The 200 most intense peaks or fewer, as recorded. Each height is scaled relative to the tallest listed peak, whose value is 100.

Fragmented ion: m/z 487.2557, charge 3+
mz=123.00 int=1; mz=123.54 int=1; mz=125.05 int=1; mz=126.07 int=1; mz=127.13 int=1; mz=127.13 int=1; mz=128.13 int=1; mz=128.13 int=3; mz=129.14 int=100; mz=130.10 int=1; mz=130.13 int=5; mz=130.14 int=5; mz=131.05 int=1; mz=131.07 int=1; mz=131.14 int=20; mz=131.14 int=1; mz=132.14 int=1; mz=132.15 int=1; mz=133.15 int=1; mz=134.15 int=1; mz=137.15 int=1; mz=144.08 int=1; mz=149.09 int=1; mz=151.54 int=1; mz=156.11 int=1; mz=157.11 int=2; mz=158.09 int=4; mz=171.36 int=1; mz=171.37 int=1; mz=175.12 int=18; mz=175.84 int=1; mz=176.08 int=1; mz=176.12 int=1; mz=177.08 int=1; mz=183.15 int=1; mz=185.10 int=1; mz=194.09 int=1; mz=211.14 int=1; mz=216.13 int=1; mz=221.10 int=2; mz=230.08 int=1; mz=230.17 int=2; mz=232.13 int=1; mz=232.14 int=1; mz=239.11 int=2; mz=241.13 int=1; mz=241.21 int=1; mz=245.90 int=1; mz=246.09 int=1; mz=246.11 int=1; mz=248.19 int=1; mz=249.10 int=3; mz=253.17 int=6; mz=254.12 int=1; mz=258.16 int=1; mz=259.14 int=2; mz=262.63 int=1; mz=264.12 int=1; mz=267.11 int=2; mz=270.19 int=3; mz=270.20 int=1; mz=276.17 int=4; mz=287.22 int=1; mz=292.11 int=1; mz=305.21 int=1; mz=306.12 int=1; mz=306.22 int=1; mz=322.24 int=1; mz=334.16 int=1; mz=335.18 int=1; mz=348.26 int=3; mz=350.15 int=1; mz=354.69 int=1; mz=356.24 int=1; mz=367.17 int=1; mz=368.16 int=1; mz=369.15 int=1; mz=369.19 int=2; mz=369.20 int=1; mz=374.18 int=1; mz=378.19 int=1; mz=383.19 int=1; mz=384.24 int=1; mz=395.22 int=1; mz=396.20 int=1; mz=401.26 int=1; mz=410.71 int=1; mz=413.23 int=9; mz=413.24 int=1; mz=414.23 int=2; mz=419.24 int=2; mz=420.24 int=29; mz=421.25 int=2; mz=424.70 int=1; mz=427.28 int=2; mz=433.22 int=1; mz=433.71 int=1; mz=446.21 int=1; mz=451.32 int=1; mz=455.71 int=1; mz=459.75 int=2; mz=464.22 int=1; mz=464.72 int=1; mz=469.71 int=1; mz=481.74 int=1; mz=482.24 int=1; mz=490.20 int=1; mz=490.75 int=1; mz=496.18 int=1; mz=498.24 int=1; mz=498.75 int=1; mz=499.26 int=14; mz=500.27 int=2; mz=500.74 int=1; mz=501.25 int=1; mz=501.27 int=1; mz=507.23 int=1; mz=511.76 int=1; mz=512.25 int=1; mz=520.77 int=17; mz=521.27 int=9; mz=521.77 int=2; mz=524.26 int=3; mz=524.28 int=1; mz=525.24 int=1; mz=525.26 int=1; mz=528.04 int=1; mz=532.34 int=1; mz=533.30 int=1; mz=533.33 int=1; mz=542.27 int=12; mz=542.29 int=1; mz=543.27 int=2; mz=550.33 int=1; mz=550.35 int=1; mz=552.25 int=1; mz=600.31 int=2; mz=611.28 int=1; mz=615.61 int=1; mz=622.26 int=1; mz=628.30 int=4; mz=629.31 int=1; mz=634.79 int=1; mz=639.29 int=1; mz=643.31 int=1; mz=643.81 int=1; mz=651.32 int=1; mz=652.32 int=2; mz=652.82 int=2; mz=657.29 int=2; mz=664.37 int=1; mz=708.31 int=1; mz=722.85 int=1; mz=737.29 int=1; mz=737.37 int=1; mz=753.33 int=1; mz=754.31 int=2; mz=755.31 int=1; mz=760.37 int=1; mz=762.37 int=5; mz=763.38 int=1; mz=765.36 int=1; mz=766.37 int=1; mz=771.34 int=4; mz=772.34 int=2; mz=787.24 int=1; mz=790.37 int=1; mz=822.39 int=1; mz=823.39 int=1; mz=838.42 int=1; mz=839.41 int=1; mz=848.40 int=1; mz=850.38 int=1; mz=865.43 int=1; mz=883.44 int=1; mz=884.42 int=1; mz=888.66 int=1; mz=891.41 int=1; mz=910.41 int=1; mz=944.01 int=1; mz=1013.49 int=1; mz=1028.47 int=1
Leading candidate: [TMTpro]-DLRNDEHTR - secure
PTMs: a TMTpro tag on the N-terminus
Chemical formula: C53[13C]7H99N19[15N]2O21
Mass error: -3.2 ppm
Explained intensity: 75%
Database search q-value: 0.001
Protein match: Transforming protein RhoA (Rhoa, P61589)
Protein positions: 120-128
Taxon: Rattus norvegicus
Residues whose order the peaks leave open: none
Fragment ions: y(1) +R at 175.12 | y(2) +T at 276.17 | y(3) +H at 413.23 | y(4) +E at 542.27 | y(5) +D at 657.29 | y(6) +N at 771.34 | y(7)²⁺ +R at 464.22 | y(8)²⁺ +L at 520.77 | b(1) +[TMTpro]-D at 420.24 | b(2) +L at 533.33 | b(5)²⁺ +RND at 459.75 | b(6)²⁺ +E at 524.28 | y(1)-H2O at 157.11 | y(1)-NH3 at 158.09 | y(2)-H2O at 258.16 | y(2)-NH3 at 259.14 | y(3)-H2O at 395.22 | y(3)-NH3 at 396.20 | y(4)-H2O at 524.26 | y(4)-NH3 at 525.24 | y(4)-H2O²⁺ at 262.63 | y(5)-H2O at 639.29 | y(6)-H2O at 753.33 | y(6)-NH3 at 754.31 | y(7)-NH3 at 910.41 | y(7)-NH3²⁺ at 455.71 | y(8)-H2O²⁺ at 511.76 | y(8)-NH3²⁺ at 512.25 | internal HT-H2O at 221.10 | internal ND at 230.08 | internal HT at 239.11 | internal EH-H2O at 249.10 | internal EH at 267.11 | internal LR at 270.19 | internal EHT-H2O at 350.15 | internal EHT at 368.16 | internal LRN at 384.24 | internal NDEH at 496.18 | internal LRND at 499.26 | cleaved tag at 305.21 | reporter at 127.13 | reporter at 127.13 | reporter at 128.13 | reporter at 128.13 | reporter at 129.14 | reporter at 130.13 | reporter at 130.14 | reporter at 131.14 | reporter at 131.14 | reporter at 132.14 | reporter at 132.15 | reporter at 133.15 | reporter at 134.15 | y(1) M+1 at 176.12 | cleaved tag M+1 at 306.22 | y(3) M+1 at 414.23 | b(1) M+1 at 421.25 | y(7)²⁺ M+1 at 464.72 | internal LRND M+1 at 500.27 | internal LRND M+2 at 501.27 | y(8)²⁺ M+1 at 521.27 | y(8)²⁺ M+2 at 521.77 | y(4)-H2O M+1 at 525.26 | y(4) M+1 at 543.27 | y(6)-NH3 M+1 at 755.31 | y(6) M+1 at 772.34

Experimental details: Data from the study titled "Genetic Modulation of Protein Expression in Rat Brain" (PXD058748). Sample from Rattus norvegicus. The sample: material: whole brain. Digestion of the proteins employed trypsin. Which instrument and fragmentation? Orbitrap Fusion and HCD.